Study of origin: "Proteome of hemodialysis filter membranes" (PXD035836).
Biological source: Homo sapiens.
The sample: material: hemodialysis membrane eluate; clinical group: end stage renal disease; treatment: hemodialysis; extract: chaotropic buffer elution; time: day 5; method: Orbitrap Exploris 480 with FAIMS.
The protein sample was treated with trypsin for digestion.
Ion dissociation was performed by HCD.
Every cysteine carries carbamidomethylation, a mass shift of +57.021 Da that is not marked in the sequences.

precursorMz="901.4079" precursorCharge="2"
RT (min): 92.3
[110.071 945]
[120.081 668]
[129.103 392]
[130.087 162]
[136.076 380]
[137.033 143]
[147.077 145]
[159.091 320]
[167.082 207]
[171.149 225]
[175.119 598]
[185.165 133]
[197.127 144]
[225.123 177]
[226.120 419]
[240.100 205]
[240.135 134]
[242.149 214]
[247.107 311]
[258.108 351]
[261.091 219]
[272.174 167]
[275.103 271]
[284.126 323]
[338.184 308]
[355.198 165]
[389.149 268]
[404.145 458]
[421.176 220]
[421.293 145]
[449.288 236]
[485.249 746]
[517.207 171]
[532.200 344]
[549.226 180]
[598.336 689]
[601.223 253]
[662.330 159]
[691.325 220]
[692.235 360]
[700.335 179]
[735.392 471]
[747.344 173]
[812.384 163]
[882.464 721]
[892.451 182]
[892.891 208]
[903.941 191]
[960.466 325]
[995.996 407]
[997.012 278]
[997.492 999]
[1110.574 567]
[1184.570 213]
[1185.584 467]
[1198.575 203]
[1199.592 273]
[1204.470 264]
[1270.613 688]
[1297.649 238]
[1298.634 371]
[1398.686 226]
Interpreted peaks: {"y1 +R": 175.119, "y2 +Y": 338.184, "y3 +F": 485.249, "y4 +L": 598.336, "y5 +H": 735.392, "y6 +F": 882.464, "y7 +D": 997.492, "y8 +L": 1110.574, "y9 +C": 1270.613, "y10 +Q": 1398.686, "b2 +(pyro)-QY": 275.103, "b3 +E": 404.145, "b4 +Q": 532.200, "b5 +C": 692.235, "b9": 1204.470, "y10-NH3(2+)": 691.325, "a2": 247.107, "parent-NH3(2+)": 892.891, "int. EQ-H2O": 240.100, "int. EQ": 258.108, "int. CLD": 389.149, "int. YEQ": 421.176, "int. QCLD": 517.207, "imm. H": 110.071, "imm. F": 120.081, "imm. Y": 136.076}
Likeliest peptide: (pyro)-QYEQCLDFHLFYR
How sure: firm
Molecular formula: C84H112N20O23S
Monoisotopic mass: 1800.7930 Da
Precursor mass error: +4.6 ppm
Cleavages seen: 11 of 12
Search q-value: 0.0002
Protein: Spectrin alpha chain, erythrocytic 1 (SPTA1, P02549)
Measured neutral mass: 1800.801 Da
Order not shown by the fragments: Q1-Y2